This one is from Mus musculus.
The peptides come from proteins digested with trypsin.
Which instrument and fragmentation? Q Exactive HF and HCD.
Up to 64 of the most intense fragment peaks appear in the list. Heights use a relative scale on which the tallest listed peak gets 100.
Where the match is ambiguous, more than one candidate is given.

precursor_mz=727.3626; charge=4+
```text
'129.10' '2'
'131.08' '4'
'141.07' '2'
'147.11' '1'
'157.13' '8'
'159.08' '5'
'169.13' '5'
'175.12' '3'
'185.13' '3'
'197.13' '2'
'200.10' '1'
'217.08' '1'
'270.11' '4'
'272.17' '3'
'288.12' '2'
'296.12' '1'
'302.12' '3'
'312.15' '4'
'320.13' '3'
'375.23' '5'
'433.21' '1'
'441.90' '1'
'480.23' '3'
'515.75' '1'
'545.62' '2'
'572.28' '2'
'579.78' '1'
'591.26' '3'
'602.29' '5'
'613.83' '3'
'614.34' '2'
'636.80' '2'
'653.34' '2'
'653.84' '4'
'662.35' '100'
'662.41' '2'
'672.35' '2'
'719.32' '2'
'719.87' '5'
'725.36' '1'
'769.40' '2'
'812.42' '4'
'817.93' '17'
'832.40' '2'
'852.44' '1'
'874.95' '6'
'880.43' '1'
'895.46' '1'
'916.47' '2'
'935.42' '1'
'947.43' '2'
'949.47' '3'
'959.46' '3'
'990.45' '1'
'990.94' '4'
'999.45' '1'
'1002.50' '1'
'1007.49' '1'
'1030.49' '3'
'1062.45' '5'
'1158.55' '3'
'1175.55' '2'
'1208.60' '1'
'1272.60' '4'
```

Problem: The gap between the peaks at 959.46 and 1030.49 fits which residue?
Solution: Observed 71.03, residue mass 71.04, matched to alanine (A).

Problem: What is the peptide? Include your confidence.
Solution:
#1 ASEASRPIM[+15.9949]AQNPVDPPGRPEVTDVTR - 99%

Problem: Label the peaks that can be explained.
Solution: 131.08 a2; 141.07 b2-H2O; 159.08 b2; 169.13 int(PV-CO); 175.12 y1; 197.13 int(PV); 200.10 int(AQ); 217.08 int(SE); 270.11 b3-H2O; 288.12 b3; 312.15 int(PVD); 375.23 y3; 441.90 y12^3+; 480.23 b9^2+; 515.75 b10^2+; 545.62 y15^3+; 579.78 b11^2+; 602.29 b6; 613.83 y11^2+; 636.80 b12^2+; 653.34 y12-H2O^2+; 653.84 y12-NH3^2+; 662.35 y12^2+; 719.87 y13^2+; 769.40 y14^2+; 812.42 b8; 817.93 y15^2+; 874.95 y16^2+; 895.46 b9-CH4SO; 916.47 y8; 959.46 b9; 1002.50 a10; 1030.49 b10; 1158.55 b11; 1208.60 b12-CH4SO; 1272.60 b12
Probably co-isolated: ALQEAHQQTLDDLQAEEDK [z=3] - 147.11 y1; 185.13 b2; 591.26 y5; 719.32 y6; 832.40 y7; 947.43 y8; 1007.49 b9; 1062.45 y9